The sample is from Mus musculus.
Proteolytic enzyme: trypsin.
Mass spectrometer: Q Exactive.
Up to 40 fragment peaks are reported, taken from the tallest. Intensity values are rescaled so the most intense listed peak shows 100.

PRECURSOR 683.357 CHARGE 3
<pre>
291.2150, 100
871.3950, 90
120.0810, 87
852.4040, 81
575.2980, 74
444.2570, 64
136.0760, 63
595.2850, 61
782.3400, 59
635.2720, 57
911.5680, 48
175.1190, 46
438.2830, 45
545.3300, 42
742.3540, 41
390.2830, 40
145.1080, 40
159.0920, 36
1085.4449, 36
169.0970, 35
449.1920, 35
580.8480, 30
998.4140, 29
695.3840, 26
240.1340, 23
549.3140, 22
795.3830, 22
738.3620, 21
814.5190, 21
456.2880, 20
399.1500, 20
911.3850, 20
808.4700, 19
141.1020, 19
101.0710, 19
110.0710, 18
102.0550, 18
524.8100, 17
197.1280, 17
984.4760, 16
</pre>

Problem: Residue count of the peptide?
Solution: 14 amino acid residues.

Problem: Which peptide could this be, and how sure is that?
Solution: {"(+144.10)-FSSEFELQQLEQFK(+144.10)": 0.99}

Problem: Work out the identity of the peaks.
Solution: 291.22: y1, 438.28: y2, 695.38: y4, 808.47: y5, 595.29: b4, 742.35: b5, 871.40: b6, 984.48: b7, 549.31: y3-17, 101.07: imm(Q), 102.06: imm(E), 120.08: imm(F), 145.11: tag ion

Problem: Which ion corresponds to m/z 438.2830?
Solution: The signal at m/z 438.2830 corresponds to y2, namely the last 2 residues (FK), charge 1+.